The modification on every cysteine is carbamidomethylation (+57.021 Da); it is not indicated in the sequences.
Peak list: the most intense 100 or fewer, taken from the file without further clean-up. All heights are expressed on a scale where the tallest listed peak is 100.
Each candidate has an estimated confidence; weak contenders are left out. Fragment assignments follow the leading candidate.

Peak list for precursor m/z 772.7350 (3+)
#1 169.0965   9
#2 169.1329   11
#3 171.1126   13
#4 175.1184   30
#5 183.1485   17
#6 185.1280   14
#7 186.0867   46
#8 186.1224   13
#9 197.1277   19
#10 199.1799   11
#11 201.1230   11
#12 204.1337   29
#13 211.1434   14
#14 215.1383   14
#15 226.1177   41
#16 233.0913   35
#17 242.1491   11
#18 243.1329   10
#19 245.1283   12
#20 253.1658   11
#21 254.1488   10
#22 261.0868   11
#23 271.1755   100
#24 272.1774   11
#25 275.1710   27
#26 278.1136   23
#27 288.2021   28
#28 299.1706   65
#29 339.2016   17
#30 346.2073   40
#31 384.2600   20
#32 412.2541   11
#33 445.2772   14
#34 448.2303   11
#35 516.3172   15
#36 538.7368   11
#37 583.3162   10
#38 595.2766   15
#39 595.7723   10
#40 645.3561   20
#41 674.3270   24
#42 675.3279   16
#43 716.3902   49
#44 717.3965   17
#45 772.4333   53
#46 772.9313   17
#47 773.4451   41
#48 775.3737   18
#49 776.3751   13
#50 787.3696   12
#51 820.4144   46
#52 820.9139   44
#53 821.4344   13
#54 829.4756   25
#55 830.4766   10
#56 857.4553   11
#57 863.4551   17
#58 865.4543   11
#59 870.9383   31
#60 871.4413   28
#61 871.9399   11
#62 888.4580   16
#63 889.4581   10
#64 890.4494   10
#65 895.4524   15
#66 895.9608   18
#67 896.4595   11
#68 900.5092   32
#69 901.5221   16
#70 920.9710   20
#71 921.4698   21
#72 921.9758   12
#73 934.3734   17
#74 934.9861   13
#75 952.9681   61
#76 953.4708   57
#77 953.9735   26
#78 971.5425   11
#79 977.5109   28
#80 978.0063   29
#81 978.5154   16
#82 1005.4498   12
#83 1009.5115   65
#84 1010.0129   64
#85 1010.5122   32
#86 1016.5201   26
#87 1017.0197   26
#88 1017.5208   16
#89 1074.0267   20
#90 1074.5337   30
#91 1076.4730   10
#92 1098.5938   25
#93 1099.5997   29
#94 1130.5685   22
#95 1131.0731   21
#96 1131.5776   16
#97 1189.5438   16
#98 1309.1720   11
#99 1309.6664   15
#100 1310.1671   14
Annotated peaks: 204.1337 -> y2 +GK | 275.1710 -> y3 +A | 346.2073 -> y4 +A | 445.2772 -> y5 +V | 516.3172 -> y6 +A | 645.3561 -> y7 +E | 716.3902 -> y8 +A | 829.4756 -> y9 +I | 900.5092 -> y10 +A | 971.5425 -> y11 +A | 895.4524 -> y18^2 | 952.9681 -> y19^2 +D | 1009.5115 -> y20^2 +I | 186.0867 -> b3 +GAG | 299.1706 -> b4 +I | 412.2541 -> b5 +I | 186.1224 -> y2-H2O | 863.4551 -> y18-CH4SO^2 | 920.9710 -> y19-CH4SO^2 | 977.5109 -> y20-CH4SO^2 | 271.1755 -> a4 | 384.2600 -> a5 | 242.1491 -> internal AGI | 272.1774 -> a4 iso1 | 717.3965 -> y8 iso1 | 830.4766 -> y9 iso1 | 895.9608 -> y18^2 iso1 | 896.4595 -> y18^2 iso2 | 921.4698 -> y19-CH4SO^2 iso1 | 921.9758 -> y19-CH4SO^2 iso2 | 953.4708 -> y19^2 iso1 | 953.9735 -> y19^2 iso2 | 978.0063 -> y20-CH4SO^2 iso1 | 978.5154 -> y20-CH4SO^2 iso2 | 1010.0129 -> y20^2 iso1 | 1010.5122 -> y20^2 iso2
What it could be:
1. GAGIIDGSREEM(+15.99)LAAIAEAVAAGK: confident
Formula: C97H166N28O35S
Precursor mass error: +1.8 ppm
Matched intensity: 47%
Cleavages seen: 14 of 23
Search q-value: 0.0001
Neutral mass: 2315.183 Da

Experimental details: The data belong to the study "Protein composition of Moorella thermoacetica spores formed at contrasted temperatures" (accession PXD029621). In terms of species, the sample is from Moorella thermoacetica ATCC 39073. Sample conditions: strain: ATCC 39073; material: spores; treatment: sporulation at 55 °C; medium: meat liver agar; extract: total spore protein extract. The protease used was trypsin. Run on Exactive Plus, fragmented with HCD.